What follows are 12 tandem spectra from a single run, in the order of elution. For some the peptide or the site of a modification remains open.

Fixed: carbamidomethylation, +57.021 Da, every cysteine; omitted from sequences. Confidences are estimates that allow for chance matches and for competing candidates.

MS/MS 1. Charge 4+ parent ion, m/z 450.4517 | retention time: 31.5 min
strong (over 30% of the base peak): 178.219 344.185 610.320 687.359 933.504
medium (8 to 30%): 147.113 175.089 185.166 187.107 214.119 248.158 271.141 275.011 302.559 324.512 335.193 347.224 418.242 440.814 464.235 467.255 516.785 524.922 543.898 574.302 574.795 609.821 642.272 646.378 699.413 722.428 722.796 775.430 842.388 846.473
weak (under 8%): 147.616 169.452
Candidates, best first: {"IK(+114.04)CSGCHSYQESTK": "highly likely"}
Fragment matches:
- 147.113: y1
- 248.158: y2
- 335.193: y3
- 464.235: y4
- 842.388: y7
- 642.272: y11²⁺

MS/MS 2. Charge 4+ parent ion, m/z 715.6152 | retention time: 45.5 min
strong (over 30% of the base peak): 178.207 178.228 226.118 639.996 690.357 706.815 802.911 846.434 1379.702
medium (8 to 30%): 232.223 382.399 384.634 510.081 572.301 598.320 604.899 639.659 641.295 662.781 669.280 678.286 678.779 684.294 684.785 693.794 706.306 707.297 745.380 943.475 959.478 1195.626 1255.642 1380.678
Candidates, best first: {"AVK(+114.04)DTLSNPQSPQPSPYNSPKPQHK": "about even"}
Fragment matches:
- 1195.626: y10
- 598.320: y10²⁺
- 1379.702: y12
- 690.357: y12²⁺
- 802.911: y14²⁺
- 846.434: y15²⁺
- 639.659: y17³⁺
- 943.475: b8
- 1255.642: b11
- 745.380: y13-H2O²⁺
- 226.118: int(PQ)
- 572.301: int(K(+114.04)DTL)

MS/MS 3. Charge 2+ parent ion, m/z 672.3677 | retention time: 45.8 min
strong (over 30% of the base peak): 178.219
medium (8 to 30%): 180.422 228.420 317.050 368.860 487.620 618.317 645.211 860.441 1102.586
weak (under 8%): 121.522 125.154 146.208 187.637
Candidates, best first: {"IQK(+114.04)ELSDLQR": "highly likely"}
Fragment matches:
- 618.317: y5
- 860.441: y7
- 1102.586: y8

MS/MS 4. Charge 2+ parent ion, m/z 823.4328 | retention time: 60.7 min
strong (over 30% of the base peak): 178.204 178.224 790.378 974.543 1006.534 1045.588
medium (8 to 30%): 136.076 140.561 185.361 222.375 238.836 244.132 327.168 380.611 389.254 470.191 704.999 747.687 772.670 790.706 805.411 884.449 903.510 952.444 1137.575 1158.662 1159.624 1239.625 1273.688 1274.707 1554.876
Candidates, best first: {"ESGVDIAAGNMLVK(+114.04)K": "more likely than not", "ESGVDIAAGNMLVKK(+114.04)": "less likely"}
Too few site-determining ions to place the modification firmly.
Fragment matches for the leading candidate:
- 389.254: y2
- 903.510: y7
- 974.543: y8
- 1045.588: y9
- 1158.662: y10
- 1273.688: y11
- 470.191: b5-H2O
- 1239.625: b13-H2O
- 244.132: int(SGV)

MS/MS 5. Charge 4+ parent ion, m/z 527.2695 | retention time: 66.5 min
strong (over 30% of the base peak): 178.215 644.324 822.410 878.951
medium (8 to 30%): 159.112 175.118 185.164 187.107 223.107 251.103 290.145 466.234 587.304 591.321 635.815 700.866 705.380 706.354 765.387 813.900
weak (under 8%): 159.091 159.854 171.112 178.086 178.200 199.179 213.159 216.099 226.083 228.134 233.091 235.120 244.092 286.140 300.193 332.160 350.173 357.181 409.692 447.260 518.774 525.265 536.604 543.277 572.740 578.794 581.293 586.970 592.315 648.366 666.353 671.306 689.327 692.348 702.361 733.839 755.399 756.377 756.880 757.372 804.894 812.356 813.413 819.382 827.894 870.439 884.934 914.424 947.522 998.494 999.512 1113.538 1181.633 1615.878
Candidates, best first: {"YSVINEINK(+114.04)IRENEDR": "almost certain"}
Fragment matches:
- 175.118: y1
- 290.145: y2
- 409.692: y6²⁺
- 466.234: y7²⁺
- 587.304: y8²⁺
- 644.324: y9²⁺
- 700.866: y10²⁺
- 765.387: y11²⁺
- 822.410: y12²⁺
- 878.951: y13²⁺
- 251.103: b2
- 350.173: b3
- 578.794: y8-NH3²⁺
- 635.815: y9-NH3²⁺
- 692.348: y10-NH3²⁺
- 756.377: y11-H2O²⁺
- 756.880: y11-NH3²⁺
- 813.900: y12-NH3²⁺
- 870.439: y13-NH3²⁺
- 233.091: b2-H2O
- 332.160: b3-H2O
- 223.107: a2
- 159.112: int(SV-CO)
- 185.164: int(VI-CO)
- 187.107: int(SV)
- 213.159: int(VI)
- 216.099: int(NE-CO)
- 226.083: int(NE-H2O)
- 228.134: int(IN)
- 244.092: int(NE)
- 300.193: int(SVI)

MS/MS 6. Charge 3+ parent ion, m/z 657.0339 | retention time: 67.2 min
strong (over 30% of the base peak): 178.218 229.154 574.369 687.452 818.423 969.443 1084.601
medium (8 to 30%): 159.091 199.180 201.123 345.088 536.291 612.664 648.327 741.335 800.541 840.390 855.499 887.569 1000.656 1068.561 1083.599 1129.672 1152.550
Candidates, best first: {"DFNHINVELSLLGK(+114.04)KK": "about even", "DFNHINVELSLLGKK(+114.04)K": "about even"}
Too few site-determining ions to place the modification firmly.
Fragment matches for the leading candidate:
- 574.369: y4
- 687.452: y5
- 800.541: y6
- 887.569: y7
- 1000.656: y8
- 741.335: b6
- 969.443: b8

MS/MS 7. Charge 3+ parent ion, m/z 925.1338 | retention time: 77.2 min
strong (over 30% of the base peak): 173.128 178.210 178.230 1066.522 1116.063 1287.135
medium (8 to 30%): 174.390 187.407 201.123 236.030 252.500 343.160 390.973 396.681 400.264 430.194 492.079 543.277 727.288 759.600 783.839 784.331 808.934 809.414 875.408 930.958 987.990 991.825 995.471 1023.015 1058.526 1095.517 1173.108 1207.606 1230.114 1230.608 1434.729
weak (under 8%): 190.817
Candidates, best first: {"TVNDIVSALLNAEDEKREEEK(+114.04)EK": "about even", "TVNDIVSALLNAEDEK(+114.04)REEEKEK": "less likely"}
Too few site-determining ions to place the modification firmly.
Fragment matches for the leading candidate:
- 930.958: y14²⁺
- 1023.015: y16²⁺
- 1066.522: y17²⁺
- 1116.063: y18²⁺
- 1230.114: y20²⁺
- 1287.135: y21²⁺
- 201.123: b2
- 430.194: b4
- 543.277: b5
- 173.128: a2
- 343.160: int(NDI)
- 1230.608: y20²⁺ M+1

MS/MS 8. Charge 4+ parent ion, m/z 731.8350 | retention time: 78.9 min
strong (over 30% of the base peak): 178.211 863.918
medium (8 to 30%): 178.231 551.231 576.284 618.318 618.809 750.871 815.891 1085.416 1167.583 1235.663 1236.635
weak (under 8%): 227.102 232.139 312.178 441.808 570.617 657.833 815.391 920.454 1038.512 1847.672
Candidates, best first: {"YTFNEDEGELPEWFVQEEK(+114.04)QHR": "highly likely"}
Fragment matches:
- 312.178: y2
- 1167.583: y8
- 657.833: y9²⁺
- 750.871: y10²⁺
- 815.391: y11²⁺
- 863.918: y12²⁺
- 576.284: y12³⁺
- 920.454: y13²⁺
- 1085.416: b9
- 227.102: int(PE)

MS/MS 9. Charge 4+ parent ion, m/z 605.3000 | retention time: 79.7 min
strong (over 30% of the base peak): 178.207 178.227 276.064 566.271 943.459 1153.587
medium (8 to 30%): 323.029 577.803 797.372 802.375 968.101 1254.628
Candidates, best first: {"HVNTNPLCDLTPIFK(+114.04)DYEK": "about even", "HVNTNPLCDLTPIFKDYEK(+114.04)": "less likely"}
Too few site-determining ions to place the modification firmly.
Fragment matches for the leading candidate:
- 943.459: y6
- 1153.587: y8
- 1254.628: y9
- 566.271: b5
- 276.064: int(CD)

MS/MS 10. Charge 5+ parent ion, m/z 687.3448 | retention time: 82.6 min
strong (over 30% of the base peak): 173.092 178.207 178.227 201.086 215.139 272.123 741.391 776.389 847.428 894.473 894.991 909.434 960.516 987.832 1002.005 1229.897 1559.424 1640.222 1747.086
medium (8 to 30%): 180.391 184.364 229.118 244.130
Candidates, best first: {"GDVAEGDLIEHFSQFGTVEKAEIIADK(+114.04)QSGK": "about even"}
Fragment matches:
- 776.389: y6
- 847.428: y7
- 960.516: y8
- 894.473: y16²⁺
- 987.832: y26³⁺
- 272.123: b3
- 244.130: a3

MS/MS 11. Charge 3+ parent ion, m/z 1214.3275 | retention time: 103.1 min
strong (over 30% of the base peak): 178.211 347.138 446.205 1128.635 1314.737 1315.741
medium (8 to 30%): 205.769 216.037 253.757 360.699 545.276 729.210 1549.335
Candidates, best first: {"SMQVVPLDK(+114.04)QITIIDSPSFIVSPLNSSSALALR": "about even"}
Fragment matches:
- 1128.635: y11
- 1314.737: y13
- 347.138: b3
- 446.205: b4
- 545.276: b5
- 1315.741: y13 M+1

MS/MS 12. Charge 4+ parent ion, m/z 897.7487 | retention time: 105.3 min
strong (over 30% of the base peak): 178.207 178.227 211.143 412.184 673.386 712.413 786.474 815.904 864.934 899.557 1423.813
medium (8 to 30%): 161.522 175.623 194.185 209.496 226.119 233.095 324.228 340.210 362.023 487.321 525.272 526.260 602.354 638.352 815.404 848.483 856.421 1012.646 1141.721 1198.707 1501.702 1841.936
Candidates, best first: {"TMVSQQEK(+114.04)GIEGVQVIPLIPGAGEIIIADNIIK": "highly likely"}
Fragment matches:
- 487.321: y4
- 602.354: y5
- 673.386: y6
- 786.474: y7
- 899.557: y8
- 1012.646: y9
- 1198.707: y11
- 1423.813: y14
- 712.413: y14²⁺
- 233.095: b2
- 1501.702: b13
- 815.404: b14²⁺
- 864.934: b15²⁺
- 1841.936: b16
- 856.421: b15-NH3²⁺
- 211.143: int(IP)
- 226.119: int(PGA)
- 324.228: int(IPL)
- 412.184: int(PGAGE)
- 815.904: b14²⁺ M+1

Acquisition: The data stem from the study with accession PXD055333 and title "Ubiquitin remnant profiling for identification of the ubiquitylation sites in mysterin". The biological material was derived from Homo sapiens. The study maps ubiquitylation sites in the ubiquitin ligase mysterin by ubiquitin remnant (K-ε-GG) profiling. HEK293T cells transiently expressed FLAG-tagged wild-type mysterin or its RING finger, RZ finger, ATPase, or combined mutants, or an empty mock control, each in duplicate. Conditions of this sample: strain: HEK293T; material: cells; genotype: mysterin ATPase mutant (K2426A/K2775A) overexpression; extract: K-ε-GG ubiquitin remnant peptide enrichment. For digestion, trypsin was used. Instrument and fragmentation method: Orbitrap Fusion Lumos, HCD.